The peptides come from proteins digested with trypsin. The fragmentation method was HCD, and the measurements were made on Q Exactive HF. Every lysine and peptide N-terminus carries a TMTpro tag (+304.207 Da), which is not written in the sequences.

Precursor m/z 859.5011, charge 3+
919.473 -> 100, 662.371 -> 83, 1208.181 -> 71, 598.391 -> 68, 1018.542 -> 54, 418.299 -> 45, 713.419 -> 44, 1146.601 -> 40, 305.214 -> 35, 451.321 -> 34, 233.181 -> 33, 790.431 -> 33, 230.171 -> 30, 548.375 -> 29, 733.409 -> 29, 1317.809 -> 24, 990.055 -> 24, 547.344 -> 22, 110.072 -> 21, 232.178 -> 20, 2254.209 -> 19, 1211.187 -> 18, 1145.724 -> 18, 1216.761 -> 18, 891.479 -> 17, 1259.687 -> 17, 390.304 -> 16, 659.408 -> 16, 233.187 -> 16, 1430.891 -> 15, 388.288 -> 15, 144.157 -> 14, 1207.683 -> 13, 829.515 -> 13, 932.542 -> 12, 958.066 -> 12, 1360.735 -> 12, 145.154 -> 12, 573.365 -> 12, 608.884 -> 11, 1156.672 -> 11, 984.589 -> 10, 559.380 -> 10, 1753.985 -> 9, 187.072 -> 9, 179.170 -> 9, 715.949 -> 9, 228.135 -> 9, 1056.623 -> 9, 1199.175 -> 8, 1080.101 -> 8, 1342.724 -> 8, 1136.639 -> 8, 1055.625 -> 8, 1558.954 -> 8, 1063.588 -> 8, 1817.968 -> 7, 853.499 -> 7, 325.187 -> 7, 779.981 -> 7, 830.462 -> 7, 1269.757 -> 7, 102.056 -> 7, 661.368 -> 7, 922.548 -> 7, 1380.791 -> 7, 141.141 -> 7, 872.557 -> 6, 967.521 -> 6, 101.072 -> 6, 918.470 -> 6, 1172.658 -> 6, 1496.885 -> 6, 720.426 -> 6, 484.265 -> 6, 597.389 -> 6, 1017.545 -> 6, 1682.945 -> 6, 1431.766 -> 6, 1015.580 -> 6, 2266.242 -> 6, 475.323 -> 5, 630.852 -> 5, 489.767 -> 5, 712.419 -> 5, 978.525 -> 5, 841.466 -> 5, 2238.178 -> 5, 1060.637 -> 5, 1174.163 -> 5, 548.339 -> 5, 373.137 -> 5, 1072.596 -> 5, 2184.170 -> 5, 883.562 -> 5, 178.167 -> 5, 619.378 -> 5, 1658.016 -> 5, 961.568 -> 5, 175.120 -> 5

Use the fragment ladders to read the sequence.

The 3+ precursor ion, m/z 859.5011, has neutral mass 2575.481 Da.

Beginning at water plus a proton (19.018), read the y ions from the C-terminus:
y1 451.321: +432.303 = K(+304.21)
y2 598.391: +147.070 = F
y3 713.419: +115.028 = D
y4 1145.724: +432.305 = K(+304.21)
y5 1216.761: +71.037 = A
y6 1317.809: +101.048 = T
y7 1430.891: +113.082 = L/I
y8 1558.954: +128.063 = Q
y9 1658.016: +99.062 = V
Step from the final y ion to the whole peptide (MH+): 918.47 = unidentified residues

b series, reading in from the N-terminus, initial value a proton (1.007):
b1 418.299: +417.292 = L/I with the terminal +304.21
b2 547.344: +129.045 = E
b3 662.371: +115.027 = D
b4 733.409: +71.038 = A
b5 790.431: +57.022 = G
b6 919.473: +129.042 = E
b7 1018.542: +99.069 = V
b8 1146.601: +128.059 = Q
b9 1259.687: +113.086 = L/I
b10 1360.735: +101.048 = T
b11 1431.766: +71.031 = A

The peptide that matches is LEDAGEVQLTAKDFK, with a calculated mass of 2575.468 Da. The mass differences alone cannot distinguish L from I.

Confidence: firm
Ion assignments: Q immonium 101.072, E immonium 102.056, DA internal 187.072, VQ internal 228.135, intact tag 305.214, EDAG internal 373.137, a1 390.304, b1 418.299, y1 451.321, b2 547.344, KD internal 548.339, y4(2+) 573.365, y2 598.391, y5(2+) 608.884, AKD internal 619.378, y6(2+) 659.408, b3 662.371, y3 713.419, y7(2+) 715.949, TAKD internal 720.426, b4 733.409, y8(2+) 779.981, b5 790.431, y9(2+) 829.515, parent-H2O(3+) 853.499, a6 891.479, b6 919.473, y11(2+) 922.548, b12(2+) 932.542, y12(2+) 958.066, b13(2+) 990.055, y13(2+) 1015.580, b7 1018.542, b14(2+) 1063.588, y14(2+) 1080.101, y4 1145.724, b8 1146.601, y5 1216.761, b9 1259.687, y6 1317.809, b10-H2O 1342.724, b10 1360.735, y7 1430.891, b11 1431.766, y8 1558.954, y9 1658.016